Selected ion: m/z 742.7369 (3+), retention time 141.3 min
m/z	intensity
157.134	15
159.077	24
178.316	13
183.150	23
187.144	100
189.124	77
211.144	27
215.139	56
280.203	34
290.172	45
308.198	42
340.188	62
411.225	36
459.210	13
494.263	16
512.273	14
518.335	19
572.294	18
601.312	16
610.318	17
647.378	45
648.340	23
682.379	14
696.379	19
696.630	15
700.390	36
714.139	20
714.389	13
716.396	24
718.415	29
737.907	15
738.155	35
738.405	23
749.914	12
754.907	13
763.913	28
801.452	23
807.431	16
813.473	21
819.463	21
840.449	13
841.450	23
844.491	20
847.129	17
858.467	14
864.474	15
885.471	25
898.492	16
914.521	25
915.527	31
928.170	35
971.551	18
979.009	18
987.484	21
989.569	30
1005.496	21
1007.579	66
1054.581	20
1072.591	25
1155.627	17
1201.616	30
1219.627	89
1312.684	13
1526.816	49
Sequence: TLEDLKITGTM(+15.99)PPLPLEATGL (99%)
Elemental formula: C99H168N22O33S
Theoretical neutral mass: 2225.1865 Da
Error: +1.1 ppm
Matched intensity: 64%
Bonds covered: 12 of 20
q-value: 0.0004
Source protein: Monocyte differentiation antigen CD14 (CD14, P08571)
Position in protein: 122-142
Protein's organism: Homo sapiens
Measured neutral mass: 2225.189 Da
Residues the ladder does not order: T1-L2, E3-D4, P12-L14, P15-A18, G20-L21
Matched peaks:
159.077  int TG
183.150  int PL-CO
187.144  a2
189.124  y2
211.144  int PL
215.139  b2
290.172  y3
308.198  int PPL
340.188  int PLE
411.225  int PLEA
459.210  b4
512.273  int PLEAT
518.335  int PPLPL
572.294  b5
601.312  b11-H2O++
610.318  b11++
647.378  int PPLPLE
682.379  b6-H2O
700.390  b6
754.907  b14-H2O++
763.913  b14++
813.473  b7
914.521  b8
971.551  b9
989.569  y10-H2O
1007.579  y10
1054.581  b10-H2O
1072.591  b10
1155.627  b11-CH4SO
1201.616  b11-H2O
1219.627  b11
1312.684  y13
1526.816  b14

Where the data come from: Taxonomy: Homo sapiens. The study asks whether a non-polymerizing form of uromodulin that keeps the external hydrophobic patch (THP+EHP) exists in urine and serum. Uromodulin was immunoprecipitated from human urine (after removing polymerizing THP) or from serum and digested with trypsin or chymotrypsin to map its C terminus by LC-MS/MS with different fragmentation modes. Conditions of this sample: method: Orbitrap Fusion Lumos, chymotrypsin digest, EThcD. Enzyme used for proteolysis: chymotrypsin. The data were collected using HCD fragmentation.